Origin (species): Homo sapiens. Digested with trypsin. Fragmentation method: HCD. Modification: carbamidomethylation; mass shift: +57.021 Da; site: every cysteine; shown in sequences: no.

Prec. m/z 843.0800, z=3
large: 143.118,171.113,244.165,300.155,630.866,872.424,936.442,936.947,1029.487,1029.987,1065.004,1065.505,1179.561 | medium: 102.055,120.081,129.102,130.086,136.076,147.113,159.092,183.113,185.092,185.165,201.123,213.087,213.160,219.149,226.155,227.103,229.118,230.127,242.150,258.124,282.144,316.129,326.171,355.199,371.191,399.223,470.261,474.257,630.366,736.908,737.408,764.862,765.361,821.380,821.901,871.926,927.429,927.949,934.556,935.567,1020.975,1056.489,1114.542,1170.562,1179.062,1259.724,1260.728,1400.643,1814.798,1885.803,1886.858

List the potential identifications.
AVEVAWETLQEEFSRFMTEPK - 99%

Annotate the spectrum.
{"102.055": "Imm-E", "120.081": "Imm-F", "129.102": "y1-H2O", "130.086": "y1-NH3", "143.118": "a2", "147.113": "y1", "159.092": "Imm-W", "171.113": "b2", "226.155": "y2-H2O", "227.103": "internal-EP", "229.118": "y4-NH3^2+", "230.127": "internal-AW-CO", "242.150": "internal-LQ", "244.165": "y2", "258.124": "internal-AW", "282.144": "b3-H2O", "300.155": "b3", "316.129": "internal-WE", "355.199": "y3-H2O", "371.191": "internal-LQE", "399.223": "b4", "470.261": "b5", "474.257": "y4", "764.862": "y12^2+", "765.361": "y12^2+ iso1", "871.926": "y14^2+", "872.424": "y14^2+ iso1", "936.442": "y15^2+", "936.947": "y15^2+ iso1", "1020.975": "y16-NH3^2+", "1029.487": "y16^2+", "1029.987": "y16^2+ iso1", "1056.489": "y17-NH3^2+", "1065.004": "y17^2+", "1065.505": "y17^2+ iso1", "1114.542": "y18^2+", "1179.062": "y19^2+", "1179.561": "y19^2+ iso1", "1400.643": "y11"}

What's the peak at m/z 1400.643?
For m/z 1400.643, the assignment is y11: the last 11 residues (EEFSRFMTEPK), charge 1+.